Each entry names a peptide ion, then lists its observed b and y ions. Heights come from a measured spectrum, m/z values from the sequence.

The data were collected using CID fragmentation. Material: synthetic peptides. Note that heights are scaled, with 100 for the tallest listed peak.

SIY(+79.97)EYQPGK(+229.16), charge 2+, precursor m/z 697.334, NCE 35
376.276;10.0 y1
433.297;2.0 y2
444.153;4.0 b3
530.350;100.0 y3
573.196;8.0 b4
597.276;6.0 y7++
653.818;6.0 y8++
658.409;38.0 y4
736.259;11.0 b5
821.472;5.0 y5
864.318;54.0 b6
950.514;2.0 y6
961.370;1.0 b7
1018.392;4.0 b8

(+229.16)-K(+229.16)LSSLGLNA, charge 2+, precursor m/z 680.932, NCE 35
437.792;8.0 b4++
494.334;12.0 b5++
522.845;52.0 b6++
579.387;35.0 b7++
587.428;5.0 b1
636.408;100.0 b8++
700.512;2.0 b2
787.544;2.0 b3
874.576;3.0 b4
987.660;3.0 b5
1044.682;4.0 b6
1157.766;5.0 b7

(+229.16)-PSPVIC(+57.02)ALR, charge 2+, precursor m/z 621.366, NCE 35
175.119;3.0 y1
288.203;3.0 y2
327.223;2.0 b1
359.240;6.0 y3
414.255;48.0 b2
414.742;8.0 y7++
458.258;1.0 y8++
511.308;2.0 b3
519.271;10.0 y4
610.376;51.0 b4
632.355;9.0 y5
723.460;56.0 b5
731.423;6.0 y6
828.476;100.0 y7
883.491;30.0 b6
915.508;29.0 y8
954.528;60.0 b7
1067.612;58.0 b8

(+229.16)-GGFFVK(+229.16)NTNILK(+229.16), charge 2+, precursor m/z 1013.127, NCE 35
344.213;6.0 b2
376.276;58.0 y1
489.360;57.0 y2
491.282;27.0 b3
547.842;3.0 b6++
602.444;21.0 y3
604.863;3.0 b7++
638.350;52.0 b4
644.921;17.0 y7++
655.387;7.0 b8++
694.456;13.0 y8++
712.409;100.0 b9++
716.487;26.0 y4
737.418;34.0 b5
767.990;33.0 y9++
768.951;71.0 b10++
817.534;40.0 y5
825.493;69.0 b11++
841.524;14.0 y10++
870.035;38.0 y11++
931.577;54.0 y6
1094.676;46.0 b6
1208.719;39.0 b7
1288.835;63.0 y7
1309.767;13.0 b8
1387.904;23.0 y8
1423.810;43.0 b9
1534.972;16.0 y9
1536.894;51.0 b10
1649.978;66.0 b11
1682.041;4.0 y10
1739.062;3.0 y11

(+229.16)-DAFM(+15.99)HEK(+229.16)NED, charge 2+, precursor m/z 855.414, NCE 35
345.197;74.0 b1
416.234;24.7 b2
500.749;4.1 y6++
563.303;45.2 b3
647.800;9.6 y8++
667.352;38.4 b7++
683.319;31.5 y9++
710.338;27.4 b4
724.374;32.9 b8++
734.388;82.2 y4
788.895;100.0 b9++
863.431;24.7 y5
976.440;31.5 b6
1000.490;60.3 y6
1147.525;13.7 y7
1294.594;9.6 y8
1365.631;38.4 y9

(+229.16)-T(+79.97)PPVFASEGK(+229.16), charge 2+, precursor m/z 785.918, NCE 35
376.276;5.0 y1
411.184;33.0 b1
433.297;3.0 y2
580.829;8.0 y9++
649.372;3.0 y4
704.358;2.0 b4
720.409;3.0 y5
851.427;1.0 b5
867.477;3.0 y6
922.464;1.0 b6
966.546;1.0 y7
1063.599;1.0 y8
1138.538;1.0 b8
1160.651;100.0 y9
1195.560;1.0 b9

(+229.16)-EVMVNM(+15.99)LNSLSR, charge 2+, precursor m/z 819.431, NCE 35
359.213;100.0 b1
458.281;50.0 b2
589.322;50.0 b3
688.390;100.0 b4
802.433;50.0 b5
1180.581;50.0 y10

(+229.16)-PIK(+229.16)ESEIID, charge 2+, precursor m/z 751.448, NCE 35
440.307;2.0 b2
463.807;15.0 b4++
507.323;7.0 b5++
571.845;77.0 b6++
628.387;79.0 b7++
684.929;100.0 b8++
797.565;1.0 b3
926.608;2.0 b4
1013.640;1.0 b5
1062.588;3.0 y7
1142.682;3.0 b6
1255.766;2.0 b7

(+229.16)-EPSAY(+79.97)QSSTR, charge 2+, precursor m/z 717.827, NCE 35
276.167;5.0 y2
359.213;86.0 b1
363.199;4.0 y3
450.231;7.0 y4
456.266;5.0 b2
490.198;9.0 y8++
538.724;7.0 y9++
543.298;9.0 b3
578.289;7.0 y5
614.335;12.0 b4
821.319;4.0 y6
857.364;4.0 b5
892.356;7.0 y7
979.388;7.0 y8
985.423;6.0 b6
1072.455;2.0 b7
1076.441;100.0 y9
1159.487;2.0 b8
1260.535;7.0 b9

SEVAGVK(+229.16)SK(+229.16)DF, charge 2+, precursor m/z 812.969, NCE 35
494.287;1.0 b8++
541.834;4.0 y5++
543.277;2.0 b6
591.368;4.0 y6++
619.879;11.0 y7++
638.371;3.0 y3
655.398;15.0 y8++
672.916;12.0 b9++
704.932;23.0 y9++
725.403;11.0 y4
730.430;100.0 b10++
769.453;11.0 y10++
900.535;5.0 b7
987.567;1.0 b8
1082.661;8.0 y5
1181.729;1.0 y6
1238.751;5.0 y7
1309.788;2.0 y8

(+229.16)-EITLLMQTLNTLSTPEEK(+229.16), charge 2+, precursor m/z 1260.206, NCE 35
359.213;3.0 b1
376.276;6.0 y1
472.297;8.0 b2
505.318;11.0 y2
573.345;18.0 b3
634.361;3.0 y3
686.429;31.0 b4
731.414;100.0 y4
799.513;49.0 b5
832.461;29.0 y5
917.495;1.0 y14++
919.493;53.0 y6
930.553;29.0 b6
1024.561;2.0 y16++
1032.578;27.0 y7
1058.612;40.0 b7
1133.625;19.0 y8
1159.659;26.0 b8
1247.668;22.0 y9
1272.744;6.0 b9
1360.752;20.0 y10
1386.786;20.0 b10
1461.800;29.0 y11
1487.834;16.0 b11
1589.858;19.0 y12
1600.918;20.0 b12
1687.950;15.0 b13
1720.899;26.0 y13
1788.998;8.0 b14
1833.983;14.0 y14
1947.067;3.0 y15

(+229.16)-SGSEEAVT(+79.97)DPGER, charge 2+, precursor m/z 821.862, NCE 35
458.236;100.0 y4
573.263;7.0 y5
590.298;2.0 b4
635.253;4.0 y11++
719.341;3.0 b5
754.277;1.0 y6
790.378;9.0 b6
889.446;4.0 b7
924.382;1.0 y8
1185.487;33.0 b9